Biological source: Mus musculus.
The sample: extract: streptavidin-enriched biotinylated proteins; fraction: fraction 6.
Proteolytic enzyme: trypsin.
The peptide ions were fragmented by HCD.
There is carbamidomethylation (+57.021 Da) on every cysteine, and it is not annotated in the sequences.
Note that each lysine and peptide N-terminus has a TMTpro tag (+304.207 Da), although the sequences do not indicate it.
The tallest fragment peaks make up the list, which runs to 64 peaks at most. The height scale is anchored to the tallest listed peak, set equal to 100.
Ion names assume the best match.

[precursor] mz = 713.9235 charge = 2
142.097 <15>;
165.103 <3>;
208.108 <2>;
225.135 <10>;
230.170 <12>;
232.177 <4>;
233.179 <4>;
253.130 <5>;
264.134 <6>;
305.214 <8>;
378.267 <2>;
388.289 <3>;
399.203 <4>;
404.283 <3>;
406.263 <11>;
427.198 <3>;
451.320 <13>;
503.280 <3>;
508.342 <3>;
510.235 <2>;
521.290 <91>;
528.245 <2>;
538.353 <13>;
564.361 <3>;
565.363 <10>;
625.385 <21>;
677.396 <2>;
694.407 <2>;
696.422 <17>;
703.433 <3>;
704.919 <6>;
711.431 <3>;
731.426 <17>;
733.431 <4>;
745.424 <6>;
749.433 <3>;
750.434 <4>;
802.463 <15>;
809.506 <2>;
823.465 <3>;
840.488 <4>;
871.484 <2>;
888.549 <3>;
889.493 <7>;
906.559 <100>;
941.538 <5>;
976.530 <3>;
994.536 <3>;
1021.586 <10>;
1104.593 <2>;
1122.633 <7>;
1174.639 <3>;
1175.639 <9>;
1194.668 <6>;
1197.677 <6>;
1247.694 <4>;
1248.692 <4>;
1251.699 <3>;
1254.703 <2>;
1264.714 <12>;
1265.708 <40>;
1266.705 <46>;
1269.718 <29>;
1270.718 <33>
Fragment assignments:
305.214,cleaved tag
378.267,a1
406.263,b1
451.320,y1
503.280,b2-H2O
521.290,b2
538.353,y2
625.385,y3
696.422,y4
703.433,a4
704.919,precursor-H2O 2+
731.426,b4
802.463,b5
809.506,y5
871.484,b6-H2O
888.549,y6-H2O
889.493,b6
906.559,y6
976.530,b7
1021.586,y7
Peptide call: TDPLASSK
Certainty: confident, 99%
Elemental formula: C50[13C]14H109N11[15N]4O20; Error: +0.0 ppm; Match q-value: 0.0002; Protein: G protein-regulated inducer of neurite outgrowth 1 (Gprin1, Q3UNH4); Protein positions: 475-482; Measured neutral mass: 1425.832 Da; Order not fixed by the main ion series: none